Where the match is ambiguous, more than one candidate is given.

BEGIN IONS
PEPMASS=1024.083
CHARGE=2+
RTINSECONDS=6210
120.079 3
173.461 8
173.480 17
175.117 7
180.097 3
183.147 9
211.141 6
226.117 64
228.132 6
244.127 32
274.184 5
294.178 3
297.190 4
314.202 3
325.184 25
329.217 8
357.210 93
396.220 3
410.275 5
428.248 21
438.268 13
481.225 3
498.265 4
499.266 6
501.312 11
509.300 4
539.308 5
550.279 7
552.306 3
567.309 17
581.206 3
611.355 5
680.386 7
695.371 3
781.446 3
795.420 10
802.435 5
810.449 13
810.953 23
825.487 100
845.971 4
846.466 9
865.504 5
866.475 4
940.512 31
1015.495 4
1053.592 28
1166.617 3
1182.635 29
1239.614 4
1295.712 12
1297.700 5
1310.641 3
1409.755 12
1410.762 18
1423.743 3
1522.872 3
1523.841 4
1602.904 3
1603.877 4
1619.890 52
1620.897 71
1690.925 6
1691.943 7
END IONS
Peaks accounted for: 175.117 y(1), 183.147 int(PL-CO), 211.141 int(PL), 226.117 b(2)-H2O, 228.132 int(LN), 244.127 b(2), 274.184 y(2), 325.184 int(PLN), 329.217 a(3), 357.210 b(3), 396.220 int(APLN), 428.248 b(4), 438.268 int(PLNL), 501.312 y(4), 552.306 int(PNIQV), 567.309 int(PLNLE), 680.386 int(PLNLEI), 810.449 y(14)^2+, 810.953 y(14)^2+ 13C, 825.487 y(7), 845.971 y(15)^2+, 865.504 b(8), 940.512 y(8), 1053.592 y(9), 1182.635 y(10), 1295.712 y(11), 1409.755 y(12), 1410.762 y(12) 13C, 1619.890 y(14), 1620.897 y(14) 13C, 1690.925 y(15)
Call: (+43.01)-SLLAPLNLEIDPNIQVVR
Confidence in the match: very likely, 90%
Could also be: none close
Modifications: carbamylation on the N-terminus; Chemical formula: C91H155N25O28; Calculated mass: 2046.1473 Da; Intensity explained: 82%; Backbone bonds with an ion: 12 of 17; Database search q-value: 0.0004

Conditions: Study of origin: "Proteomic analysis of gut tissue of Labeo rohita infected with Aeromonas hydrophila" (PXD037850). organism=Labeo rohita. Sample details: material: intestine tissue; treatment: vehicle (PBS injection); time: 48 hours post infection. The protease here was trypsin. The instrument in this experiment was Orbitrap Fusion; ions were fragmented by HCD.